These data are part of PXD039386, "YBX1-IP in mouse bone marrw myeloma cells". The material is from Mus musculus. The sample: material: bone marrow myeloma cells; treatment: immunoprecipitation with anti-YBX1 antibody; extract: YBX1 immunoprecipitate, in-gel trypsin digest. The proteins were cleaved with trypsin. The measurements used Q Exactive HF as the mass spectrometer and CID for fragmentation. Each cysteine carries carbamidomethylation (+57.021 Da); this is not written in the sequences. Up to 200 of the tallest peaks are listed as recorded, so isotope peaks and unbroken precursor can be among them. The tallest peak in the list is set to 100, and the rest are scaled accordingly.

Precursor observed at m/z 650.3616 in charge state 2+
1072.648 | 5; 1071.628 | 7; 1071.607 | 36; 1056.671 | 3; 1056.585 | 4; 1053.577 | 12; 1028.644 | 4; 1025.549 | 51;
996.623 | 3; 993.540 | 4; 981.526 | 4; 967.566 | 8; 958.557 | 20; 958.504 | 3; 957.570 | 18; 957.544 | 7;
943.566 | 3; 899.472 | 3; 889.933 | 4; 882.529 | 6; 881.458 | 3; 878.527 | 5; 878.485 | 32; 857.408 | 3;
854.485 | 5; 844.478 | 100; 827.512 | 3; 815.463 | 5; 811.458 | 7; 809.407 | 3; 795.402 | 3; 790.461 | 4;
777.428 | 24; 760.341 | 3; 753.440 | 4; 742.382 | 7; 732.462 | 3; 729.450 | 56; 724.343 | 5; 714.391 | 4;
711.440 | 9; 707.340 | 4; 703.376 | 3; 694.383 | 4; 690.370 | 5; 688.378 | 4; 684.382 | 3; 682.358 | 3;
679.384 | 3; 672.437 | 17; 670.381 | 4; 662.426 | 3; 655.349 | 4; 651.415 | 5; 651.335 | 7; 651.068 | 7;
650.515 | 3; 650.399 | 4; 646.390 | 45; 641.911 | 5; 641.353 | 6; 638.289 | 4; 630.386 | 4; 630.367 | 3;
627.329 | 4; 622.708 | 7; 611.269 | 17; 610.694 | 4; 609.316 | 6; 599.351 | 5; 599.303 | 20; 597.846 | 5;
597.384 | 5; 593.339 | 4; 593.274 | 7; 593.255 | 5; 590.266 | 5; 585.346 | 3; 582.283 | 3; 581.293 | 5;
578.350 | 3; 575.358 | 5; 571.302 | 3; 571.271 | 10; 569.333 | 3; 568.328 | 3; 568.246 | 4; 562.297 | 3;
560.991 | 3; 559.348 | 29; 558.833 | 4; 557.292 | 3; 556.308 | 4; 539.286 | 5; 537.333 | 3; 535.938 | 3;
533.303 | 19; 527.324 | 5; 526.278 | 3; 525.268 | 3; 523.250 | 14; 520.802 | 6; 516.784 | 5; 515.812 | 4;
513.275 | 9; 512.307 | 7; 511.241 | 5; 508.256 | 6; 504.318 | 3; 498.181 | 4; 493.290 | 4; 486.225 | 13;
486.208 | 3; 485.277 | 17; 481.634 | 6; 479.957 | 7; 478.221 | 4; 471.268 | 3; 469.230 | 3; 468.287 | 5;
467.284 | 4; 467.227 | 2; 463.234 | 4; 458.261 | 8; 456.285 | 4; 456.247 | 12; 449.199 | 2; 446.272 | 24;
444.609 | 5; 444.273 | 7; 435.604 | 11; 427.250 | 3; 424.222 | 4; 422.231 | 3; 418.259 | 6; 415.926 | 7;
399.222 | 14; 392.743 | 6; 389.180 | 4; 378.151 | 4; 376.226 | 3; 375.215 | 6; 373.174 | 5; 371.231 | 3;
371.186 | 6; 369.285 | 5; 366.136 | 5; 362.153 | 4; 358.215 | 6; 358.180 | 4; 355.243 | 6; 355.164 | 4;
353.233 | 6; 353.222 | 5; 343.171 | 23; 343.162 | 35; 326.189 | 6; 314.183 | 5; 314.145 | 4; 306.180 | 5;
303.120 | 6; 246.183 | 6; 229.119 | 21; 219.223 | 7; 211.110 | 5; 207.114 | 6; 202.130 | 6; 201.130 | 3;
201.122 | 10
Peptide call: DLNLDGIIAEVK (0.99)
Modifications: none | Chemical formula: C57H98N14O20 | Monoisotopic mass: 1298.7082 Da | Mass error: +0.4 ppm | Backbone bonds with an ion: 7 of 11 | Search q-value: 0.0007 | Taxon: Mus musculus
Peak identities:
  246.183 y2 +VK
  559.348 y5 +IAE
  672.437 y6 +I
  729.450 y7 +G
  844.478 y8 +D
  957.570 y9 +L
  1071.607 y10 +N
  229.119 b2 +DL
  343.162 b3 +N
  456.247 b4 +L
  571.271 b5 +D
  711.440 y7-H2O
  1053.577 y10-H2O
  211.110 b2-H2O
  611.269 b6-NH3
  724.343 b7-NH3
  201.122 a2
  641.353 parent-H2O²⁺
  399.222 int. LDGI